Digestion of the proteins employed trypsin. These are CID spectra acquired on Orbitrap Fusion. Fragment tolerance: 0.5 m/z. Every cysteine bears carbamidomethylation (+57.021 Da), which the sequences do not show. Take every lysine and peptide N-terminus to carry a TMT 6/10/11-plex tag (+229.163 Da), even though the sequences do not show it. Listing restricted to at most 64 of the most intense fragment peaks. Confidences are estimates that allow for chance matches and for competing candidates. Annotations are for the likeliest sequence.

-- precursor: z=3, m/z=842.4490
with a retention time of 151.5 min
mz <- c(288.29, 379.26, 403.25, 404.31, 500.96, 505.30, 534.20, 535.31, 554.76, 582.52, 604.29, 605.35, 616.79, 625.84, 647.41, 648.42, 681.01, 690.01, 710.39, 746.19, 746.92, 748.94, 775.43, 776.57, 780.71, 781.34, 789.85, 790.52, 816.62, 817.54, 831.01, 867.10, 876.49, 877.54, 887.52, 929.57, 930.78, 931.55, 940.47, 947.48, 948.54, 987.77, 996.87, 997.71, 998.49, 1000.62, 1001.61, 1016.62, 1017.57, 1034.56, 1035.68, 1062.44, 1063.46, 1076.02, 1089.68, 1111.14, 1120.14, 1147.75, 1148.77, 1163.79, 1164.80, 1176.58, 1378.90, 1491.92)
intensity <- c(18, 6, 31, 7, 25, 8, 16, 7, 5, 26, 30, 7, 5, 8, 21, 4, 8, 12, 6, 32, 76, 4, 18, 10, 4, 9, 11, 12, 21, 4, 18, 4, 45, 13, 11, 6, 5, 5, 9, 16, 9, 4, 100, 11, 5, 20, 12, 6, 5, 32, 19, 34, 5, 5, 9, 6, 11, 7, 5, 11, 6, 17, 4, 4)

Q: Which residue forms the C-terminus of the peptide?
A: Arginine (R)

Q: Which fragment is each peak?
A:
288.29 y2
403.25 y3
404.31 y3 13C
500.96 b7++
505.30 b2
534.20 y4
535.31 y4 13C
582.52 b8++
604.29 b3
605.35 b3 13C
625.84 b9++
647.41 y5
648.42 y5 13C
681.01 b10-H2O++
690.01 b10++
746.19 b11++
775.43 y6
776.57 y6 13C
789.85 b12++
816.62 b13-H2O++
867.10 b14-H2O++
876.49 y7
877.54 y7 13C
887.52 b6
929.57 y8-H2O
940.47 b15++
947.48 y8
948.54 y8 13C
987.77 b16-H2O++
996.87 b16++
1000.62 b7
1001.61 b7 13C
1016.62 y9-H2O
1034.56 y9
1035.68 y9 13C
1062.44 b17++
1147.75 y10
1148.77 y10 13C
1163.79 b8
1164.80 b8 13C
1176.58 b19++
1491.92 b11

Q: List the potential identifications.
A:
  QFVGPEIYSQLSATQLMDLR 0.99

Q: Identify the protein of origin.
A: Heat shock 70 kDa protein (PAPYR_5840, A0ABQ8UL59), residues 267 to 286.

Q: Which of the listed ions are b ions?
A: b2, b3, b6, b7, b8, b9, b10, b11, b12, b15, b16, b17 and b19.